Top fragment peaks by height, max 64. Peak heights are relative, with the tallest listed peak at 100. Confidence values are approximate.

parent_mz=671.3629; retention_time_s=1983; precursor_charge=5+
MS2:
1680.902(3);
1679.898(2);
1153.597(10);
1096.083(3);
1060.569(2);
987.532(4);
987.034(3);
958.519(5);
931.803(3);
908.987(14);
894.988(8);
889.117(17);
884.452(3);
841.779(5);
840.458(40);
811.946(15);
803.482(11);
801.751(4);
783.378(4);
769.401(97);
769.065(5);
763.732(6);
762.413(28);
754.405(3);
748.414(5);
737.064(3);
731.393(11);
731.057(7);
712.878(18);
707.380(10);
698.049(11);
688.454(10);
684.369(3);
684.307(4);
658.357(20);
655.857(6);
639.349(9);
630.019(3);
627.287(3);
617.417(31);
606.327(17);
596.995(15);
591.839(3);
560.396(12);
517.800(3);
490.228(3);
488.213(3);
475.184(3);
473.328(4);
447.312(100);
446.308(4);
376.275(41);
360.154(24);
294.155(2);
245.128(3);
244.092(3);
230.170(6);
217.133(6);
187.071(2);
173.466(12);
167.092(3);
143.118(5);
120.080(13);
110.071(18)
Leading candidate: [TMT6plex]-GVRPFTFFEGGVVGHVGFADPFDAGLAK[TMT6plex] [confident]
Formula: C153[13C]8H236N36[15N]2O40; Precursor error: -0.9 ppm; Matched intensity: 85%; Backbone bonds with an ion: 20 of 27; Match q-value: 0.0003; From protein: S-methyl-5'-thioadenosine phosphorylase (CTHT_0044080, G0S904); Protein positions: 122-149; Observed mass: 3351.778 Da; Order taken from the database: G1-F7, F8-E9
Ions assigned: [(376.275, "y1"), (447.312, "y2"), (560.396, "y3"), (617.417, "y4"), (688.454, "y5"), (803.482, "y6"), (517.800, "b7++"), (655.857, "b9++"), (684.369, "b10++"), (712.878, "b11++"), (762.413, "b12++"), (811.946, "b13++"), (1679.898, "b14"), (840.458, "b14++"), (908.987, "b15++"), (606.327, "b15+++"), (958.519, "b16++"), (639.349, "b16+++"), (987.034, "b17++"), (658.357, "b17+++"), (1060.569, "b18++"), (707.380, "b18+++"), (1096.083, "b19++"), (731.057, "b19+++"), (1153.597, "b20++"), (769.401, "b20+++"), (801.751, "b21+++"), (889.117, "b23+++"), (931.803, "b25+++"), (187.071, "EG internal"), (217.133, "PF-CO internal"), (244.092, "EGG internal"), (245.128, "PF internal"), (294.155, "VGH internal"), (360.154, "DPF internal"), (475.184, "DPFD internal"), (488.213, "PFDAG internal"), (110.071, "H immonium"), (120.080, "F immonium"), (230.170, "cleaved tag"), (731.393, "b19+++ isotope"), (987.532, "b17++ isotope"), (1680.902, "b14 isotope")]

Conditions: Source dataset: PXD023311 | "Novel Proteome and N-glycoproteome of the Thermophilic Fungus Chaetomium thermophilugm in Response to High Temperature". The sample originates from Thermochaetoides thermophila. Sample conditions: strain: CGMCC 3.17990; material: mycelium; medium: CCM medium; time: 3 days growth; temperature: 30, 50 and 55 °C mixed in one TMT set; fraction: 18. Digestion protease: trypsin. Acquisition details: instrument Q Exactive Plus, fragmentation HCD.